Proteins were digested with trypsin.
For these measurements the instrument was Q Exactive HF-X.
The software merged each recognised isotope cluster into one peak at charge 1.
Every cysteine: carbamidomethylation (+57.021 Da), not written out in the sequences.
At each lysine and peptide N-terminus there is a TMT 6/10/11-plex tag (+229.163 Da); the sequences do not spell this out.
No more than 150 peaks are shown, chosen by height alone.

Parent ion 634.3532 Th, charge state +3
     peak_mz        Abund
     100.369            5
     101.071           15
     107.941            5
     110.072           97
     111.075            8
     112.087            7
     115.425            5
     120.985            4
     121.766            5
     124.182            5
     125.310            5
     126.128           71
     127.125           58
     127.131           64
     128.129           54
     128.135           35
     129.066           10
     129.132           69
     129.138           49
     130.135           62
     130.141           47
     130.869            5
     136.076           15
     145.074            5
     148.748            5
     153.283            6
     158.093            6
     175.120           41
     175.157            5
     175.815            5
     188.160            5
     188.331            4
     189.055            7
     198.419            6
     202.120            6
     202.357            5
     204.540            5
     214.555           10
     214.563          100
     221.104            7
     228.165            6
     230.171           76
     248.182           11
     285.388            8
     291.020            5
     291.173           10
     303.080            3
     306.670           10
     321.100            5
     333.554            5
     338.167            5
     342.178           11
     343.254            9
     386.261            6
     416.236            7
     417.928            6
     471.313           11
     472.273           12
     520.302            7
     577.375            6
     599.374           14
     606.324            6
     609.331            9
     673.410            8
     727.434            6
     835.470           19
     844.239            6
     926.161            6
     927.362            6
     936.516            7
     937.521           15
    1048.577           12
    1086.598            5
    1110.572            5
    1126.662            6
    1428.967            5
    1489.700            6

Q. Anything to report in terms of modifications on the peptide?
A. No modification to report.

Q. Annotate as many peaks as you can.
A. 101.071 -> Q immonium | 110.072 -> H immonium | 111.075 -> H immonium iso1 | 112.087 -> R-NH3 immonium | 126.128 -> reporter ion | 127.125 -> reporter ion | 127.131 -> reporter ion | 128.129 -> reporter ion | 128.135 -> reporter ion | 129.132 -> reporter ion | 129.138 -> reporter ion | 130.135 -> reporter ion | 130.141 -> reporter ion | 136.076 -> Y immonium | 158.093 -> y1-NH3 | 175.120 -> y1 | 230.171 -> whole tag | 342.178 -> y3-NH3 | 343.254 -> b1 | 471.313 -> b2 | 599.374 -> b3 | 606.324 -> b8-H2O++ | 727.434 -> b4 | 835.470 -> y7 | 936.516 -> y8 | 1048.577 -> b7-H2O

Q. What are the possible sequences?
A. IQQQTHTYIVTPSR (prob. 0.99)

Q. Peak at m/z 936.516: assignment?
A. Ion: y8. m/z: 936.516. Corresponds to the last 8 residues (TYIVTPSR), charge 1+.

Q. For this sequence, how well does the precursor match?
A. Calculated m/z 634.3529 implies an error of +0.4 ppm.

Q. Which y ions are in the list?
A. y1, y7 and y8.